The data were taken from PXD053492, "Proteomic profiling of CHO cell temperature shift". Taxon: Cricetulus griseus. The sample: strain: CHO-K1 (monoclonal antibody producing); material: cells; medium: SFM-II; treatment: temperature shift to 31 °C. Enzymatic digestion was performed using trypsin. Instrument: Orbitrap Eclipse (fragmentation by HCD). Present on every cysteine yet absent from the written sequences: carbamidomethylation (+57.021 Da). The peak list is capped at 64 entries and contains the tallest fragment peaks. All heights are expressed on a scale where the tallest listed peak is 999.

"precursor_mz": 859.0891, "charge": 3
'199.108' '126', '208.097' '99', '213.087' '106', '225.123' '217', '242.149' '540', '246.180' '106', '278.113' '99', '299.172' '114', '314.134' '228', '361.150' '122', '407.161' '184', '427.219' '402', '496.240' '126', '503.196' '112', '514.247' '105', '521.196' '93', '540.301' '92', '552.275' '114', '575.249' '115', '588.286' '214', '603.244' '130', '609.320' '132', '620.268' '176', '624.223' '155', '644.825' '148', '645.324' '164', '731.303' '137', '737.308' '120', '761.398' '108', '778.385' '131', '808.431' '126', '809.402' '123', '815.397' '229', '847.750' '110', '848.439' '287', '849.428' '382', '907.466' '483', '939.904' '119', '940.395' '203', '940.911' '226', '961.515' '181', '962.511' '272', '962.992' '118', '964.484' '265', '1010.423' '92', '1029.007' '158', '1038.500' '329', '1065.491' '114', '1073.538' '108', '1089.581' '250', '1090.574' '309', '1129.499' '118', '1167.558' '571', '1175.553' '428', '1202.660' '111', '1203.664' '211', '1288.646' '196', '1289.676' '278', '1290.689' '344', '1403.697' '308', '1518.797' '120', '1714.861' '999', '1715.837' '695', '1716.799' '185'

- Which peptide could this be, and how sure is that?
  IQGGYENVPTIDIHMNQITFER
Estimated confidence: confident, 99%

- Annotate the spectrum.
  b2-NH3 (225.123), b2 (242.149), internal GGY (278.113), b3 (299.172), internal PTIDI (540.301), y4 (552.275), y9++ (588.286), y10++ (644.825), y10++ isotope (645.324), y13++ (809.402), y14-NH3++ (849.428), y7 (907.466), y16++ (964.484), y17++ (1029.007), y8 (1038.500), y20++ (1167.558), y9 (1175.553), y10 (1288.646), y14 (1714.861)
Another precursor seems to contribute: TPDLSIQLSSADLEVK [z=2] - b2 (199.108), y2 (246.180), b3 (314.134), b4 (427.219), b5 (514.247), y7 (761.398), y8 (848.439), y9 (961.515), y10 (1089.581), y11 (1202.660)